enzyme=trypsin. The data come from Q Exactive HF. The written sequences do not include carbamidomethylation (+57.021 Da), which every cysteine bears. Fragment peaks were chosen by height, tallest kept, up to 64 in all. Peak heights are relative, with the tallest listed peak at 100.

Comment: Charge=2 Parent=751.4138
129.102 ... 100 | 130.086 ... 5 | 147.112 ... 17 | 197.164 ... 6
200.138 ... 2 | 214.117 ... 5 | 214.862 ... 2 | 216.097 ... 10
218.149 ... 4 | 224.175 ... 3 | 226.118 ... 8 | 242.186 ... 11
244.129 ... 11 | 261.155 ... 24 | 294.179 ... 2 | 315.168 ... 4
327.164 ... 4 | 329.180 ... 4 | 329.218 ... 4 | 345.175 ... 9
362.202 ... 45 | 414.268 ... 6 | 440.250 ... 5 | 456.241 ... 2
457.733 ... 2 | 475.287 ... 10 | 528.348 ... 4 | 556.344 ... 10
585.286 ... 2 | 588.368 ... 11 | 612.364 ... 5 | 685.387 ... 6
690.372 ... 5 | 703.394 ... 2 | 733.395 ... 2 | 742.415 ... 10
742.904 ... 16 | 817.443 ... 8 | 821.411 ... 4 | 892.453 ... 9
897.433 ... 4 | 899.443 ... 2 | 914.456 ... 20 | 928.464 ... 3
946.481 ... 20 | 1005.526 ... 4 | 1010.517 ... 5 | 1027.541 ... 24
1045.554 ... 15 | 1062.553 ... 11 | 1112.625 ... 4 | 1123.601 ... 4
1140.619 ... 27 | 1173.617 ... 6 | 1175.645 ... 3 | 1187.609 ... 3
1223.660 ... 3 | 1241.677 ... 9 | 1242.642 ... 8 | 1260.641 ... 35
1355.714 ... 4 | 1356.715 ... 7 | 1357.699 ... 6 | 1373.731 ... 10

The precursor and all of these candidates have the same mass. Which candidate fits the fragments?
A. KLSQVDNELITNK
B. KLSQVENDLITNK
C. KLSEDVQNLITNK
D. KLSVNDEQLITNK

Answer: B (KLSQVENDLITNK). How many b and y ions does each candidate match? 19 for A, 22 for B, 16 for C and 17 for D.

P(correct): 0.99
Fragment ions: 129.102 is y1-H2O, 130.086 is y1-NH3, 147.112 is y1, 216.097 is internal SQ, 224.175 is b2-H2O, 242.186 is b2, 244.129 is y2-NH3, 261.155 is y2, 315.168 is internal SQV, 329.218 is b3, 345.175 is y3-NH3, 362.202 is y3, 440.250 is b4-NH3, 456.241 is internal NDLI, 457.733 is b8^2, 475.287 is y4, 528.348 is a5, 556.344 is b5, 588.368 is y5, 685.387 is b6, 703.394 is y6, 742.415 is precursor-H2O^2, 742.904 is precursor-NH3^2, 817.443 is y7, 897.433 is b8-NH3, 914.456 is b8, 928.464 is y8-H2O, 946.481 is y8, 1010.517 is b9-NH3, 1027.541 is b9, 1045.554 is y9, 1112.625 is a10, 1123.601 is b10-NH3, 1140.619 is b10, 1173.617 is y10, 1223.660 is b11-H2O, 1241.677 is b11, 1242.642 is y11-H2O, 1260.641 is y11, 1355.714 is b12, 1356.715 is y12-NH3, 1373.731 is y12
Apparently also in the isolation window: KAEIGIAMGSGTAVAK [z=2] - 200.138 is b2, 218.149 is y2, 329.180 is b3, 690.372 is y8, 821.411 is y9, 892.453 is y10, 1062.553 is y12, 1175.645 is y13, 1187.609 is b13